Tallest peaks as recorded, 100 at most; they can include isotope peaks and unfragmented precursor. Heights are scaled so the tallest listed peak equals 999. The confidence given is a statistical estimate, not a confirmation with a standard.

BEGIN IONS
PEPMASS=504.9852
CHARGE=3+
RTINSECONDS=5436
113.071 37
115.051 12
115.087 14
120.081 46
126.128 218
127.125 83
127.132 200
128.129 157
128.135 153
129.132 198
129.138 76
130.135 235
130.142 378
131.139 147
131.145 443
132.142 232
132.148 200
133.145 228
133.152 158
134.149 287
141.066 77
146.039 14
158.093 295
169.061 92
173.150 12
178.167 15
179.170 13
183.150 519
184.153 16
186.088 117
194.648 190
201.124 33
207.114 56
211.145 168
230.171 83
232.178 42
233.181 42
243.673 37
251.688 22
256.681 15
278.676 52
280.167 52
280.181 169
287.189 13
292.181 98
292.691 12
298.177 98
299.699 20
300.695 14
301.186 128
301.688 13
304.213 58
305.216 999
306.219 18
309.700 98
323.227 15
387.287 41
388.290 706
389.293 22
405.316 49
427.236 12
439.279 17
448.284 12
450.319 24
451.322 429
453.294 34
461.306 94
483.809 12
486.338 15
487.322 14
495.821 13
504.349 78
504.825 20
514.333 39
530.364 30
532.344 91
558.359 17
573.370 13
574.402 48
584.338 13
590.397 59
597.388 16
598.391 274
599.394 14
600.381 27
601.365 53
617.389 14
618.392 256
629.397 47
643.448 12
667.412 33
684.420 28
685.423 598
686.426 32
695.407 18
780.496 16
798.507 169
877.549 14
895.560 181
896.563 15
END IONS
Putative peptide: NAK[+304.2071]PLSFK[+304.2071]
Confidence: confident, 99%
Other candidates: none in contention
Modified residues: a TMTpro tag on K3 and a TMTpro tag on K8; Chemical formula: C58[13C]14H119N13[15N]4O17; Monoisotopic mass: 1511.9321 Da; Error: +1.1 ppm; Intensity explained: 77%; Protein match: Peptidyl-prolyl cis-trans isomerase FKBP3 (Fkbp3, Q62446); Residues whose order the peaks leave open: N1-A2
Peak identities: 305.216 (cleaved tag), 685.423 (y3), 183.150 (internal PL-28), 131.145 (reporter), 451.322 (y1), 130.142 (reporter), 158.093 (a2), 134.149 (reporter), 598.391 (y2), 618.392 (b3), 130.135 (reporter), 132.142 (reporter), 133.145 (reporter), 126.128 (reporter), 127.132 (reporter), 132.148 (reporter), 129.132 (reporter), 895.560 (y5), 798.507 (y4), 211.145 (internal PL), 133.152 (reporter), 128.129 (reporter), 128.135 (reporter), 131.139 (reporter), 301.186 (b3-17(2+)), 186.088 (b2), 309.700 (b3(2+)), 298.177 (internal PLS), 169.061 (b2-17), 127.125 (reporter), 504.349 (internal AK[+304.2071]), 129.138 (reporter), 590.397 (a3), 601.365 (b3-17), 280.167 (internal PLS-18), 120.081 (F immonium), 201.124 (internal LS), 667.412 (y3-18), 686.426 (y3 M+1), 530.364 (internal K[+304.2071]P), 600.381 (b3-18), 299.699 (y2(2+)), 306.219 (cleaved tag M+1), 439.279 (y5-18(2+)), 780.496 (y4-18), 184.153 (internal PL-28 M+1), 896.563 (y5 M+1), 300.695 (b3-18(2+)), 599.394 (y2 M+1), 877.549 (y5-18), 301.688 (b3-17(2+) M+1), 448.284 (y5(2+)), 643.448 (internal K[+304.2071]PL)

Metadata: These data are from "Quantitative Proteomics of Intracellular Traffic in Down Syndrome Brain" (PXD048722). The sample analysed here came from Mus musculus. Recorded for this sample: strain: Ts65Dn x B6C3F1 offspring; material: cerebral cortex synaptic fraction; extract: Triton-insoluble synaptic fraction. The proteins were cleaved with trypsin. Mass spectrometer: Orbitrap Fusion.